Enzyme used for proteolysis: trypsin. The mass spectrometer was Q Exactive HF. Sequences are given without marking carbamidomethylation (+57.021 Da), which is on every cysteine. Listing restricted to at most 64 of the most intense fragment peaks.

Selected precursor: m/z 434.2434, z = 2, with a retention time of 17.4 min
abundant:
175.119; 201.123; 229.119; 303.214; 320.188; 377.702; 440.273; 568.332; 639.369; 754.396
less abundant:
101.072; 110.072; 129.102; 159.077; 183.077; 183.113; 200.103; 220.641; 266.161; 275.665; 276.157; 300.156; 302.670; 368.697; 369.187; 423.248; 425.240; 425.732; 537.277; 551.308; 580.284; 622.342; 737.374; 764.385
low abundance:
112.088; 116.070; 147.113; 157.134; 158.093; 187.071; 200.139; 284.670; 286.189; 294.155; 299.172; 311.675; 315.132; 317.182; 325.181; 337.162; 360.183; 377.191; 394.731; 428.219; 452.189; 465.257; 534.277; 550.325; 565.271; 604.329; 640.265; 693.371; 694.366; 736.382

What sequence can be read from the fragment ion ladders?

With m/z 434.2434 and charge 2+, the precursor has a neutral mass of 866.472 Da.

y ladder, starting at 19.018 for water plus a proton, read from the C-terminus:
y1 175.119: +156.101 = R
y2 303.214: +128.095 = K
y3 440.273: +137.059 = H
y4 568.332: +128.059 = Q
y5 639.369: +71.037 = A
y6 754.396: +115.027 = D
Gap between the last y ion and the whole peptide (MH+): 113.08 = L/I

The b ions, taken from the N-terminus, build up from a proton (1.007):
b2 229.119: +228.112 = perhaps D + L/I, or E + V, or M + P (order unknown)
b3 300.156: +71.037 = A
b4 428.219: +128.063 = Q
b5 565.271: +137.052 = H
b6 693.371: +128.100 = K
Whole peptide (MH+, less water) minus the last b ion: 156.10 = R

Assigned peptide IDAQHKR, theoretical mass 866.472 Da. The ladders do not distinguish L from I.

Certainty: firm
Fragment ions:
101.072 → imm. Q
110.072 → imm. H
112.088 → imm. R-NH3
158.093 → y1-NH3
159.077 → internal DA-CO
175.119 → y1
187.071 → internal DA
200.103 → internal AQ
201.123 → a2
229.119 → b2
266.161 → internal HK
276.157 → y4-NH3++
284.670 → y4++
286.189 → y2-NH3
300.156 → b3
303.214 → y2
311.675 → y5-NH3++
315.132 → internal DAQ
320.188 → y5++
337.162 → internal AQH
368.697 → y6-H2O++
369.187 → y6-NH3++
377.702 → y6++
423.248 → y3-NH3
425.240 → p-H2O++
425.732 → p-NH3++
428.219 → b4
440.273 → y3
452.189 → internal DAQH
465.257 → internal AQHK
537.277 → a5
550.325 → y4-H2O
551.308 → y4-NH3
565.271 → b5
568.332 → y4
622.342 → y5-NH3
639.369 → y5
693.371 → b6
736.382 → y6-H2O
737.374 → y6-NH3
754.396 → y6